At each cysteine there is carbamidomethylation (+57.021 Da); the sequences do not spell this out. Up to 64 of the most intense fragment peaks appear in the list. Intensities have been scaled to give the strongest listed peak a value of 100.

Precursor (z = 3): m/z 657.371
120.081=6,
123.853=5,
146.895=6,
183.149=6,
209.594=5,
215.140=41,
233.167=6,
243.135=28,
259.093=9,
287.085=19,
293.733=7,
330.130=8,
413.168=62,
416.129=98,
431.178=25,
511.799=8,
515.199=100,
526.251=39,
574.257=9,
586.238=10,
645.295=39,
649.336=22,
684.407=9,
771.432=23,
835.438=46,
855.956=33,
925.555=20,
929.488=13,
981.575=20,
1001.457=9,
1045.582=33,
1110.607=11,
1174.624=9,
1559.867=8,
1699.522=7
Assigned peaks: 649.336 y5+, 835.438 y7+, 1045.582 y9+, 1174.624 y10+, 243.135 b2+, 511.799 b9++, 684.407 y6-CH4SO+, 981.575 y9-CH4SO+, 215.140 a2+
Match: IEVVNKLEPISVLDM(ox)VR, 0.90
Molecular formula: C87H152N22O27S
Matched intensity: 27%
Protein's organism: Trichoplusia ni
Precursor neutral mass: 1969.091 Da
Order not shown by the fragments: I1-E2, V3-L7, S11-V12, L13-R17

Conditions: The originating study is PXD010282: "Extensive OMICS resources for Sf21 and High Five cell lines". Species listed for the study: Spodoptera frugiperda and Trichoplusia ni. Cleavage enzyme: trypsin. Peaks come from MaxQuant's processed lists, in which most multiply charged fragments are given as 1+.